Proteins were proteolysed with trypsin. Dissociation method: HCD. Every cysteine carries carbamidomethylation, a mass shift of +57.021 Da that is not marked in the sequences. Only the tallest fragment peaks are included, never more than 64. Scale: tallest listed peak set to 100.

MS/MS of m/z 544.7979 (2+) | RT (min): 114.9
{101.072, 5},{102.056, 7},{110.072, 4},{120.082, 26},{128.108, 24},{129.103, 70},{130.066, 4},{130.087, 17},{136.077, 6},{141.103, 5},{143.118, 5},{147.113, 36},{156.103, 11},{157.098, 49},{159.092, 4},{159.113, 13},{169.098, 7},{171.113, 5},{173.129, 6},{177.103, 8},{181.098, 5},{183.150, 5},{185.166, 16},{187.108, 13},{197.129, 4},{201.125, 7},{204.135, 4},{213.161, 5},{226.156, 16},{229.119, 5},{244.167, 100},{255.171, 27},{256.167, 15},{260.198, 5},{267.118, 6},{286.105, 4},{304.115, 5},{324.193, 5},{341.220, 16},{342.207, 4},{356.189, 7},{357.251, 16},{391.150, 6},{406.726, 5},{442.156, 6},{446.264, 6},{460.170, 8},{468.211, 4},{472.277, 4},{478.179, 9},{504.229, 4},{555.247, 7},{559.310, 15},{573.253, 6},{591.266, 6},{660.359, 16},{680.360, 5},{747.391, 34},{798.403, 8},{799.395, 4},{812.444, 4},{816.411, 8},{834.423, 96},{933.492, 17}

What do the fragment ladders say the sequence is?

The precursor's neutral mass is 1087.581 Da, given m/z 544.7979 and charge 2+.

y-ion ladder, read starting at the C-terminus, from H2O plus a proton (19.018):
y1 147.113: +128.095 = K
y2 244.167: +97.054 = P
y3 357.251: +113.084 = L/I
y4 472.277: +115.026 = D
y5 559.310: +87.033 = S
y6 660.359: +101.049 = T
y7 747.391: +87.032 = S
y8 834.423: +87.032 = S
y9 933.492: +99.069 = V
What is left from the last y ion to MH+: 155.10 = L/I with the terminal +42.01

b ladder from the N-terminus, baseline proton = 1.007:
b1 156.103: +155.096 = L/I with the terminal +42.01
b2 255.171: +99.068 = V
b3 342.207: +87.036 = S

This spectrum was matched to [+42.0106]-LVSSTSDLPK, which has a computed mass of 1087.576 Da. The steps do not tell L from I, so the letters chosen there are not shown by the ladders.

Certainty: confident, 99%
Explained peaks: y1 = 147.113, y2 = 244.167, y3 = 357.251, y4 = 472.277, y5 = 559.310, y6 = 660.359, y7 = 747.391, y8 = 834.423, y9 = 933.492, b1 = 156.103, b2 = 255.171, b3 = 342.207, y1-H2O = 129.103, y1-NH3 = 130.087, y2-H2O = 226.156, y8-H2O = 816.411, b3-H2O = 324.193, a1 = 128.108, int(VS-CO) = 159.113, int(VS-H2O) = 169.098, int(VS) = 187.108, int(DL-CO) = 201.125, int(DL) = 229.119, int(TSD-H2O) = 286.105, int(TSD) = 304.115, int(STSD) = 391.150